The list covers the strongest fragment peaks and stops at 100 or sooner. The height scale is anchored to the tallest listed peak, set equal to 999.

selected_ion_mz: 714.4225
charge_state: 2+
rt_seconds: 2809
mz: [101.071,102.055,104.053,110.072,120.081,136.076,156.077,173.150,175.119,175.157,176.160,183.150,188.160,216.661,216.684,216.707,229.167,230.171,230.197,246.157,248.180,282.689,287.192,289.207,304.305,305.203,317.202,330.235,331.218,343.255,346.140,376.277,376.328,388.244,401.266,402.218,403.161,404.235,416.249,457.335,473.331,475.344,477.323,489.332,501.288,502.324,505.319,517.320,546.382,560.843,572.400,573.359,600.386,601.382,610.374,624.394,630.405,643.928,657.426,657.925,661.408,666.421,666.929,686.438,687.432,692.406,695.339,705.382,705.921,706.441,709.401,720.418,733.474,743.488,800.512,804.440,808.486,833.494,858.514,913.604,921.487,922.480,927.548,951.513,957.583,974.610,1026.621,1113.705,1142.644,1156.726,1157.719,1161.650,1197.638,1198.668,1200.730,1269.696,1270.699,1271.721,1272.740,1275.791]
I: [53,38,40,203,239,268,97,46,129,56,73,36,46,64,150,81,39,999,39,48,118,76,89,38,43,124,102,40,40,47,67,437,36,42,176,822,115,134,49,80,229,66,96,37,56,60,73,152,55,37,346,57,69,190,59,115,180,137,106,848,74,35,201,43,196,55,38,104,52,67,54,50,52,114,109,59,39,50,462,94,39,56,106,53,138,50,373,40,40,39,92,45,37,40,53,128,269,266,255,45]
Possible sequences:
1) [TMT6plex]-GN[Deamidated]VGFVFTK[TMT6plex]	99%
Modified residues: a TMT 6/10/11-plex tag on the N-terminus, deamidation on N2 and a TMT 6/10/11-plex tag on K9
Calculated mass: 1426.8226 Da
Error: +5.5 ppm
Cleavages seen: 7 of 8
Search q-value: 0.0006
Protein: Large ribosomal subunit protein uL10 (Rplp0, P19945)
Protein positions: 84-92
Labelled peaks: 120.081 Imm-F | 230.171 whole tag | 287.192 b1 | 376.277 y1 | 402.218 b2 | 477.323 y2 | 501.288 b3 | 624.394 y3 | 705.382 b5 | 706.441 y4-NH3 | 804.440 b6 | 927.548 y6 | 951.513 b7 | 1026.621 y7

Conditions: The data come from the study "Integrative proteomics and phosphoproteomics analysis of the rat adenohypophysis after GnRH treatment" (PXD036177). The sample was prepared from Rattus norvegicus. Recorded for this sample: material: adenohypophysis; multiplexed conditions: negative control and GnRH (gonadorelin) treated. Protease used: trypsin. Mass spectrometer Q Exactive HF, fragmentation HCD.